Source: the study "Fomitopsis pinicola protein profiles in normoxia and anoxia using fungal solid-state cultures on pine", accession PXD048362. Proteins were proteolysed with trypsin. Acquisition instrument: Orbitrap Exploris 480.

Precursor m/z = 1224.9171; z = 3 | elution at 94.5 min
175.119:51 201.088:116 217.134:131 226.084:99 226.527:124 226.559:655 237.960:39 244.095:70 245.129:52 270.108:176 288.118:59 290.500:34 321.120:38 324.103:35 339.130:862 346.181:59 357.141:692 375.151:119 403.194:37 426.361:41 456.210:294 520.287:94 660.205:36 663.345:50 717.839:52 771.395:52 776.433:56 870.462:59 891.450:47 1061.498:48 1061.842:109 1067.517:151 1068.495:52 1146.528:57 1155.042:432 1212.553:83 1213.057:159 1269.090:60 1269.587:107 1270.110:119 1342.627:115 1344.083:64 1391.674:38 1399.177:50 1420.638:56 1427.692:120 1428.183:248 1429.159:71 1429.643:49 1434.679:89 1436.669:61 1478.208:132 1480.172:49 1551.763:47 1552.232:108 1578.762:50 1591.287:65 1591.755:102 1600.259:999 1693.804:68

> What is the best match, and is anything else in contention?
[Acetyl]-ASSSVPFTGLFIDGQYRPASDNGTYEVHNPFTR
ID confidence: 99%

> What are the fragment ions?
y(1) at 175.12; y(4) at 520.29; y(6) at 771.40; y(7) at 870.46; y(12) at 1434.68; y(12)(2+) at 717.84; y(20)(2+) at 1155.04; y(21)(2+) at 1212.55; y(22)(2+) at 1269.09; y(23)(2+) at 1342.63; y(24)(2+) at 1399.18; y(25)(2+) at 1427.69; y(26)(2+) at 1478.21; y(27)(2+) at 1551.76; y(28)(2+) at 1600.26; b(2) at 201.09; b(3) at 288.12; b(4) at 375.15; y(20)-17(2+) at 1146.53; y(28)-18(2+) at 1591.29; y(28)-17(2+) at 1591.76; b(3)-18 at 270.11; b(4)-18 at 357.14; b(5)-18 at 456.21; int(PF-28) at 217.13; int(PF) at 245.13; y(21)(2+) isotope at 1213.06; y(22)(2+) isotope at 1269.59; y(25)(2+) isotope at 1428.18

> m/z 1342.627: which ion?
The m/z 1342.627 peak is y(23)(2+), meaning the last 23 residues (FIDGQYRPASDNGTYEVHNPFTR), charge 2+.

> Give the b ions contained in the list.
b2, b3 and b4.

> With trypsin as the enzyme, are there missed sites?
No missed sites.